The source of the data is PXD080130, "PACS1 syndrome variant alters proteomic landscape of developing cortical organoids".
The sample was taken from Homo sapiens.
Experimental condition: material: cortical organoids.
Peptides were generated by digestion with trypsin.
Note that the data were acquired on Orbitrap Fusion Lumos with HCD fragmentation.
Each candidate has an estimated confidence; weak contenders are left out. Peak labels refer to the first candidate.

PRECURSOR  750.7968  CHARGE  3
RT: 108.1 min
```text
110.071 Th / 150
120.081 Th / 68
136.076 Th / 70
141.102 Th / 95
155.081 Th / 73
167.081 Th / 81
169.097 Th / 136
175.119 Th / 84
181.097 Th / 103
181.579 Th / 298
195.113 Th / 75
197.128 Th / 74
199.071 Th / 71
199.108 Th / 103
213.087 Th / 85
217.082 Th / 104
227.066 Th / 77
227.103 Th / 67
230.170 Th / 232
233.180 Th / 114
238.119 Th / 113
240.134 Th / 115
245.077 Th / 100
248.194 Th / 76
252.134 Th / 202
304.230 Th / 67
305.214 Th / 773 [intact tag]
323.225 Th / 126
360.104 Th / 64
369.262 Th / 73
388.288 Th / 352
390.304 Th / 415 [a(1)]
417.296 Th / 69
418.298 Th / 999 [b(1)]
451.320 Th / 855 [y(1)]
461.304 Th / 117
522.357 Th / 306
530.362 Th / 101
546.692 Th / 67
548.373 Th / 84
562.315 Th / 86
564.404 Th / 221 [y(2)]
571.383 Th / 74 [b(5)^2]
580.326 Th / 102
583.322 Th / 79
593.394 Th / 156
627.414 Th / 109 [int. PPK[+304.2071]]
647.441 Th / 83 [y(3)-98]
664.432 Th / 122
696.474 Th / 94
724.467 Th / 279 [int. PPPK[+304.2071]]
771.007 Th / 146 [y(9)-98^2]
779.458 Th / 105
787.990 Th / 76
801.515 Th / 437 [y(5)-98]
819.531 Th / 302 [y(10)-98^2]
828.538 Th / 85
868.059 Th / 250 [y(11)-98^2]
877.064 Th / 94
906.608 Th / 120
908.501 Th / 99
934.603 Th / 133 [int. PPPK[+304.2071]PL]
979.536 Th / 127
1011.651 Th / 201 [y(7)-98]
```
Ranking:
* [+304.2071]-LPPPK[+304.2071]PLPGT[+79.9663]LK[+304.2071] [secure, 99%]
Chemical formula: C85[13C]21H180N17[15N]6O26P; Mass error: -2.1 ppm; Intensity explained: 49%; Bond coverage: 4 of 11; From protein: Disintegrin and metalloproteinase domain-containing protein 10 (ADAM10, O14672); Protein positions: 710-721; Neutral mass: 2249.369 Da; Order taken from the database: P2-K5, P6-T10